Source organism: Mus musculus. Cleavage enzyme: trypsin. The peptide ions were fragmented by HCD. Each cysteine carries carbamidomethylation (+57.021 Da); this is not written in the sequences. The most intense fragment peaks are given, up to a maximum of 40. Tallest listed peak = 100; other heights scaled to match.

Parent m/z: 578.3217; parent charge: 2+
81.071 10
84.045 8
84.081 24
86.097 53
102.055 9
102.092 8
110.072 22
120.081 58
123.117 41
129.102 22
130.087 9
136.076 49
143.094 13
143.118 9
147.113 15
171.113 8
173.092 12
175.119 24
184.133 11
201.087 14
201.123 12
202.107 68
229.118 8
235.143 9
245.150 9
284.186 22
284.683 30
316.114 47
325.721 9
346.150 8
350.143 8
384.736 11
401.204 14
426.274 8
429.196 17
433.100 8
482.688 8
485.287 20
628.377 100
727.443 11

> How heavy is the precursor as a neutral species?
1154.629 Da, calculated as (m/z − 1.00728) × 2.

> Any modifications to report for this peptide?
None to report.

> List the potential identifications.
1. AEDLVPGLVSR: confident, 99%

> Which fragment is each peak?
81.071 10 ?
84.045 8 Imm-E-H2O
84.081 24 ?
86.097 53 Imm-L/I
102.055 9 Imm-E
102.092 8 ?
110.072 22 ?
120.081 58 ?
123.117 41 ?
129.102 22 ?
130.087 9 ?
136.076 49 ?
143.094 13 ?
143.118 9 ?
147.113 15 ?
171.113 8 ?
173.092 12 a2
175.119 24 y1
184.133 11 ?
201.087 14 b2
201.123 12 ?
202.107 68 ?
229.118 8 ?
235.143 9 ?
245.150 9 ?
284.186 22 ?
284.683 30 ?
316.114 47 b3
325.721 9 ?
346.150 8 ?
350.143 8 ?
384.736 11 ?
401.204 14 a4
426.274 8 ?
429.196 17 b4
433.100 8 ?
482.688 8 ?
485.287 20 ?
628.377 100 y6
727.443 11 y7

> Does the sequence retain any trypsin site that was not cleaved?
There are none.

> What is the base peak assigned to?
That peak, m/z 628.377, is y6: the last 6 residues (PGLVSR), charge 1+.

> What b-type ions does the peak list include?
b2, b3 and b4.